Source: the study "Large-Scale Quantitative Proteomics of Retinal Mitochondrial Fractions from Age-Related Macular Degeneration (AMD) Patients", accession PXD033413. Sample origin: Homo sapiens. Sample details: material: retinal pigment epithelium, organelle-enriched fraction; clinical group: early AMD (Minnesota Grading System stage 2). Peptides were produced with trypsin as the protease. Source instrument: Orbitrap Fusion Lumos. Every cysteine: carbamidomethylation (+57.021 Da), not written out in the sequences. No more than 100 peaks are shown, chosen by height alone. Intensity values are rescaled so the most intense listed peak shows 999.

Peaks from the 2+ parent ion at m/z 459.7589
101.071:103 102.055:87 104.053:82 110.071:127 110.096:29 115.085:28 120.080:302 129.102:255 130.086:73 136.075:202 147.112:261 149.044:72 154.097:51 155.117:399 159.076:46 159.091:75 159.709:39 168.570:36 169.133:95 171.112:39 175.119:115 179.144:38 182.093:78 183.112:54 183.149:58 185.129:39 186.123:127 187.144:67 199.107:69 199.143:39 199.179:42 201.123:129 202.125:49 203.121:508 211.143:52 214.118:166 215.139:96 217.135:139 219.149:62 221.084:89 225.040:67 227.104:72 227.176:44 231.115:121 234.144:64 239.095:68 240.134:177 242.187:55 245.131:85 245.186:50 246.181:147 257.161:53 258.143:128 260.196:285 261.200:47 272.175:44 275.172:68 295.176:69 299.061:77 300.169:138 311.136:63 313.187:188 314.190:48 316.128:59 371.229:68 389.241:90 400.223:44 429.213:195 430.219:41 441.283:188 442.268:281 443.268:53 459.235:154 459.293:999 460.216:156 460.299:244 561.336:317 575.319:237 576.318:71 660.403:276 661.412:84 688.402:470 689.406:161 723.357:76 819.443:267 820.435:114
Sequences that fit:
1. VMIWELK (0.99)
Elemental formula: C44H71N9O10S; Theoretical neutral mass: 917.5045 Da; Error: -1.3 ppm; Bonds covered: 6 of 6; Source protein: WD repeat-containing protein 11 (WDR11, Q9BZH6); Protein's organism: Homo sapiens; Observed mass: 917.503 Da; Order taken from the database: none
Fragment ions: immonium E 102.055, immonium M 104.053, y1-H2O 129.102, y1-NH3 130.086, y1 147.112, immonium W 159.091, a2 203.121, b2 231.115, y2-H2O 242.187, y2 260.196, y2 M+1 261.200, y3-H2O 371.229, y3 389.241, internal IWE 429.213, internal IWE M+1 430.219, y4 575.319, y4 M+1 576.318, y5 688.402, y5 M+1 689.406, y6 819.443